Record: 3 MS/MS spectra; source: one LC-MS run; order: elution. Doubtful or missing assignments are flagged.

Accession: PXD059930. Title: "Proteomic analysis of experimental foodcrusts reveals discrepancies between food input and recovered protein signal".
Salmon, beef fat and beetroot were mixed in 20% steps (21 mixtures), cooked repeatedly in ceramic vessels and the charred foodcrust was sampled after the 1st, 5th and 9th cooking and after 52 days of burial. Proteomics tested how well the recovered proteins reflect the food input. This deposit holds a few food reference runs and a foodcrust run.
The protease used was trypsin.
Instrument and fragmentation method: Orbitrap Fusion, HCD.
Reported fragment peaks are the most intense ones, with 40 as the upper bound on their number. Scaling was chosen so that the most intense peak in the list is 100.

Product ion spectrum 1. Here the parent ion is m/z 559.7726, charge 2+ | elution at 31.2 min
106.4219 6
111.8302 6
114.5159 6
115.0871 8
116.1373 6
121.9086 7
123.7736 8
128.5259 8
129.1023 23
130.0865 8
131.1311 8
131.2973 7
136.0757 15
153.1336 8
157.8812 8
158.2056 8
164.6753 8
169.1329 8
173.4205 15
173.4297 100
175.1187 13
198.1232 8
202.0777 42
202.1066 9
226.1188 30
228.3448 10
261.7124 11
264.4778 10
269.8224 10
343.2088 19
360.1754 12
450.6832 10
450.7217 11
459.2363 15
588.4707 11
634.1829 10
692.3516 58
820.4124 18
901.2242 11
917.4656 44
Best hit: SNPQWYPAR
Match confidence: 95%
Elemental formula: C51H71N15O14
Explained intensity: 30%
Backbone bonds with an ion: 5 of 8
Residues whose order the peaks leave open: S1-N2, W5-Y6, P7-A8
Fragment ions: 136.0757 is imm(Y), 175.1187 is y1, 343.2088 is y3, 450.7217 is y7-NH3++, 459.2363 is y7++, 692.3516 is y5, 820.4124 is y6, 917.4656 is y7

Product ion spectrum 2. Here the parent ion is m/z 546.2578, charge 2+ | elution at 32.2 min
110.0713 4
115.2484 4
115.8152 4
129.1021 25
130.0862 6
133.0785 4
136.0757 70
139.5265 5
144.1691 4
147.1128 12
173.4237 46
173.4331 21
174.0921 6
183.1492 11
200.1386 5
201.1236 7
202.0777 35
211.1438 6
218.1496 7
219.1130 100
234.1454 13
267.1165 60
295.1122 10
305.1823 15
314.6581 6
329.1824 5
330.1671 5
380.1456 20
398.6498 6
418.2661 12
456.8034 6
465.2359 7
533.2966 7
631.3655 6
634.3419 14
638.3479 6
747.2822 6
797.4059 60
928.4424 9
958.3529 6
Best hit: YMYTDLASK
Match confidence: 98%
Elemental formula: C49H74N10O16S
Explained intensity: 52%
Backbone bonds with an ion: 8 of 8
Taxon: Salmo salar
Residues whose order the peaks leave open: none
Fragment ions: 129.1021 is y1-H2O, 130.0862 is y1-NH3, 136.0757 is imm(Y), 147.1128 is y1, 201.1236 is y4-NH3++, 234.1454 is y2, 267.1165 is a2, 295.1122 is b2, 305.1823 is y3, 330.1671 is int(TDL), 380.1456 is int(YTD), 418.2661 is y4, 533.2966 is y5, 634.3419 is y6, 797.4059 is y7, 928.4424 is y8

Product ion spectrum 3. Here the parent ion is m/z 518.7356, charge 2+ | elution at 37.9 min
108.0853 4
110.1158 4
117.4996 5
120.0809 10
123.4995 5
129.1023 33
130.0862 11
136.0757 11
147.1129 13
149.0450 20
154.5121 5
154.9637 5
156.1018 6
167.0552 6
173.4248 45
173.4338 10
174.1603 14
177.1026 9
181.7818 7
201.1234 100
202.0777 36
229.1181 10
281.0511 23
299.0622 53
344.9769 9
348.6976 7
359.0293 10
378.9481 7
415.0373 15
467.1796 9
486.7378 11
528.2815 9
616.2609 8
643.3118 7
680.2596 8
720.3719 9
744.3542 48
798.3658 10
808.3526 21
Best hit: unassigned